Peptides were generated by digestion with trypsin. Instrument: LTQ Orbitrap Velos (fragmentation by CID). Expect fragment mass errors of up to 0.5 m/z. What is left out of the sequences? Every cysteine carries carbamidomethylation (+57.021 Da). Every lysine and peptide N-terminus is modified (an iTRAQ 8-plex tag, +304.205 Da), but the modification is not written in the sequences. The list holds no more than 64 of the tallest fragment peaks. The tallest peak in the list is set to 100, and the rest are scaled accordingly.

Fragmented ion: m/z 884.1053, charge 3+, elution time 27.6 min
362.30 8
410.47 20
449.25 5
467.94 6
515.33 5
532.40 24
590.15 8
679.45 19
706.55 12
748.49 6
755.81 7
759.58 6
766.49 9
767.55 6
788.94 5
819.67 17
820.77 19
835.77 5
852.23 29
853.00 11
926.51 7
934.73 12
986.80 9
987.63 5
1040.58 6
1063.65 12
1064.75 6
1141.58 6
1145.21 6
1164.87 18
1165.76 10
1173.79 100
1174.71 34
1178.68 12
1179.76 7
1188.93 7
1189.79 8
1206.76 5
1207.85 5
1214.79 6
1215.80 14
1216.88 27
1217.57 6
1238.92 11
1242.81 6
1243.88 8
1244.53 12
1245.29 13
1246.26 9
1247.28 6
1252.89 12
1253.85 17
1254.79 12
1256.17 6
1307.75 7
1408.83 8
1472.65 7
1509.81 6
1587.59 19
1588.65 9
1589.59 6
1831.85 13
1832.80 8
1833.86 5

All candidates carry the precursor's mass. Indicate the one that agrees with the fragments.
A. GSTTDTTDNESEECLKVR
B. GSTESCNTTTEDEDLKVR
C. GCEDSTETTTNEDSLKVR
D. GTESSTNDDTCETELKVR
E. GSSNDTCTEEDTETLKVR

Candidate B, GSTESCNTTTEDEDLKVR. b and y ions with a match: 10 for A, 28 for B, 11 for C, 15 for D and 10 for E.

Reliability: 0.99
Explained peaks: 706.55: y3 | 819.67: y4 | 410.47: y4++ | 934.73: y5 | 467.94: y5++ | 1063.65: y6 | 1178.68: y7 | 590.15: y7++ | 1307.75: y8 | 1408.83: y9 | 1509.81: y10 | 986.80: y14++ | 1145.21: y17++ | 362.30: b1 | 449.25: b2 | 679.45: b4 | 766.49: b5 | 926.51: b6 | 1040.58: b7 | 1141.58: b8 | 1242.81: b9 | 1472.65: b11 | 1587.59: b12 | 1831.85: b14 | 1238.92: b17++ | 748.49: b5-H2O | 532.40: b3-H2O or y6++ | 1064.75: y6 13C | 1179.76: y7 13C | 1588.65: b12 13C | 1832.80: b14 13C